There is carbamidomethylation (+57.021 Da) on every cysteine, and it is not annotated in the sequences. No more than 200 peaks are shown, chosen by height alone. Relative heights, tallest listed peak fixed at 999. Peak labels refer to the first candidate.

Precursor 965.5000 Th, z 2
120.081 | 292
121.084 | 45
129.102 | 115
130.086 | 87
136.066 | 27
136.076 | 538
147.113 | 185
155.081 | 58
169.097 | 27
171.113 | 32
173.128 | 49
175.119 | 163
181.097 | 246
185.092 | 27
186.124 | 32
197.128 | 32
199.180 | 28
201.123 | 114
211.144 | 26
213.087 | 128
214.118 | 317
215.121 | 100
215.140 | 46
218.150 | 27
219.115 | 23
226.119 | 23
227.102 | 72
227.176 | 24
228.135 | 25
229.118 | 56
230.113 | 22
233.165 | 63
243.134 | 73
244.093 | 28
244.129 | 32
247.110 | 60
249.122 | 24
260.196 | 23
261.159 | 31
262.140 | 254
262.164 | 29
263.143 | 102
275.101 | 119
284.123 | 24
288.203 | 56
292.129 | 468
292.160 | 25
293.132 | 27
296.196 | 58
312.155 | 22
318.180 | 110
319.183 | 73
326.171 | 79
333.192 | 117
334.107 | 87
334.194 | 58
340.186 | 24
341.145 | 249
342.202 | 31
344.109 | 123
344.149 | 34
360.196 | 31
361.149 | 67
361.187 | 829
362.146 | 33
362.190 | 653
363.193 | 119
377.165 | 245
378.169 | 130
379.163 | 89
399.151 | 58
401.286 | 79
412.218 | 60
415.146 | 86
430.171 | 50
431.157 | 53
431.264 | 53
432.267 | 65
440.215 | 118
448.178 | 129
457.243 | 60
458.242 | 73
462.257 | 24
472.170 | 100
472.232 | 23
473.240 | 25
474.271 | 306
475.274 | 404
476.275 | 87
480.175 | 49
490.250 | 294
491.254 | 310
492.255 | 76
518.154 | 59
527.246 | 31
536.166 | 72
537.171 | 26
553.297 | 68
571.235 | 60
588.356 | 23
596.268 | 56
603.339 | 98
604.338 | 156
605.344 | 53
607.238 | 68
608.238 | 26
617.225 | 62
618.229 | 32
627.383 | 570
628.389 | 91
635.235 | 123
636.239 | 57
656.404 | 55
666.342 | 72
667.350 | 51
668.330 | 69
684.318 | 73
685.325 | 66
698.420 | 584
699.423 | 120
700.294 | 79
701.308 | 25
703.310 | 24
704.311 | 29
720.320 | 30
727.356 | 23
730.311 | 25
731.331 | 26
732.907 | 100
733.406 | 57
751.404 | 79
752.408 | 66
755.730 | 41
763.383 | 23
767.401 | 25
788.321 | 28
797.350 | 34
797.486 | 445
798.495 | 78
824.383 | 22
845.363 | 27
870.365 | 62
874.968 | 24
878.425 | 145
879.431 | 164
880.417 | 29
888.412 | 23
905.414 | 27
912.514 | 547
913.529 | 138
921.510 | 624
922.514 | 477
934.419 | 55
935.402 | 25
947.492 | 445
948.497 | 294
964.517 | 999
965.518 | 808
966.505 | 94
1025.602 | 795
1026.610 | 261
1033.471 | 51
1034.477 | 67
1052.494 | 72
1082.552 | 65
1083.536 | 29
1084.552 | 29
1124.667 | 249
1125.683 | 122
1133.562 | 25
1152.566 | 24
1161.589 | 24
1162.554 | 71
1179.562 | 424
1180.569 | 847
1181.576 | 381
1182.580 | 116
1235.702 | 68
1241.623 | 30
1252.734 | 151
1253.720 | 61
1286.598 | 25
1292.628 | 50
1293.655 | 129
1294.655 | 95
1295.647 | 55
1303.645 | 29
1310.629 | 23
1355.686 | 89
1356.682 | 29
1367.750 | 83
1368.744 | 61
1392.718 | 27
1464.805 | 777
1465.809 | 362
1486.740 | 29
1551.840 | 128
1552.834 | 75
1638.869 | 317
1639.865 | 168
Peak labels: y1 +R at 175.119 | y2 +L at 288.203 | y3 +L at 401.286 | y5 +PE at 627.383 | y6 +A at 698.420 | y7 +V at 797.486 | y8 +D at 912.514 | y9 +I at 1025.602 | y10 +V at 1124.667 | y11 +Q at 1252.734 | y12 +D at 1367.750 | y13 +P at 1464.805 | y13²⁺ at 732.907 | y14 +S at 1551.840 | y15 +S at 1638.869 | b2 +YQ at 292.129 | b3 +S at 379.163 | y11-NH3 at 1235.702 | y16-H2O²⁺ at 874.968 | b2-NH3 at 275.101 | b3-H2O at 361.149 | b4-H2O at 448.178 | b7-H2O at 788.321 | b12-NH3 at 1286.598 | int(PEL) at 340.186 | int(PDQ) at 341.145 | int(PDQV) at 440.215 | int(PDQVI) at 553.297 | immonium Y at 136.076 | b2 iso1 at 293.132 | y5 iso1 at 628.389 | y6 iso1 at 699.423 | y13²⁺ iso1 at 733.406 | y7 iso1 at 798.495 | y9 iso1 at 1026.610 | y12 iso1 at 1368.744 | y13 iso1 at 1465.809 | y14 iso1 at 1552.834 | y15 iso1 at 1639.865
Candidates, best first:
1. YQSSPDQVIDVAPELLR 99%
PTMs: none
Monoisotopic mass: 1928.9844 Da
Share of listed intensity explained: 32%
Protein: Importin-4 (IPO4, Q8TEX9)
Residues: 1009-1025
Species: Homo sapiens
Precursor neutral mass: 1928.985 Da
Order not shown by the fragments: Y1-Q2, P13-E14

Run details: The biological material was derived from Homo sapiens. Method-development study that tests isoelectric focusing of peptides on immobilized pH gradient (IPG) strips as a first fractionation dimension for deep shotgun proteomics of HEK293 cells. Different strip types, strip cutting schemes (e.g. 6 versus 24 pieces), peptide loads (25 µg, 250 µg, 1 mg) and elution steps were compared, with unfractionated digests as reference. Fragmentation type: HCD.